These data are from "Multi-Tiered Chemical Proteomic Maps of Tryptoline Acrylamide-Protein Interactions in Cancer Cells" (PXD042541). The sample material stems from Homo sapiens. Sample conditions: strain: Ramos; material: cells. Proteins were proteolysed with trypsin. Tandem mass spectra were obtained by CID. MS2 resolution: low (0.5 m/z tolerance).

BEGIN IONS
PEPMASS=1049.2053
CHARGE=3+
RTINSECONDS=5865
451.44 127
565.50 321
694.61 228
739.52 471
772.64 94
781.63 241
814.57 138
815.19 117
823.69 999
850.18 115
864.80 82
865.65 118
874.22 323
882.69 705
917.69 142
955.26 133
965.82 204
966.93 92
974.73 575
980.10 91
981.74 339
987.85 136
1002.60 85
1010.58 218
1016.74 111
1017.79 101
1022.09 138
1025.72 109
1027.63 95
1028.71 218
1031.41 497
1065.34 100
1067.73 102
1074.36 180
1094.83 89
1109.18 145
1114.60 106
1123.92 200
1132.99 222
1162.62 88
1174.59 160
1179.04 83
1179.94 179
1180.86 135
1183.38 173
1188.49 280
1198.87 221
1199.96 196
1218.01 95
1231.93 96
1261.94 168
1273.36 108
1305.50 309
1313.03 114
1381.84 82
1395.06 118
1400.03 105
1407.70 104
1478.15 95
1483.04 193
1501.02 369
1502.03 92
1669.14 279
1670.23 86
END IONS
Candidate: SSSAGFSFGTGVINSTPAPANTIVTSENK[TMTpro] [99%]
Formula: C130[13C]7H218N34[15N]2O48; Monoisotopic mass: 3144.5900 Da; Share of listed intensity explained: 66%; Bond coverage: 18 of 28; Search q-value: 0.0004; Observed mass: 3144.594 Da
Peak annotations: 451.44 y1; 565.50 y2; 694.61 y3; 781.63 y4; 882.69 y5; 981.74 y6; 1094.83 y7; 739.52 y11++; 823.69 y13++; 874.22 y14++; 917.69 y15++; 974.73 y16++; 1031.41 y17++; 1109.18 y19++; 1188.49 y21++; 1261.94 y22++; 1305.50 y23++; 1407.70 y25++; 1198.87 b13; 1501.02 b16; 1132.99 b24++; 1183.38 b25++; 965.82 y16-H2O++; 1067.73 b12-H2O; 1381.84 b15-H2O; 1074.36 b23-H2O++; 1123.92 b24-H2O++; 1218.01 b26-H2O++; 1199.96 b13 M+1; 1502.03 b16 M+1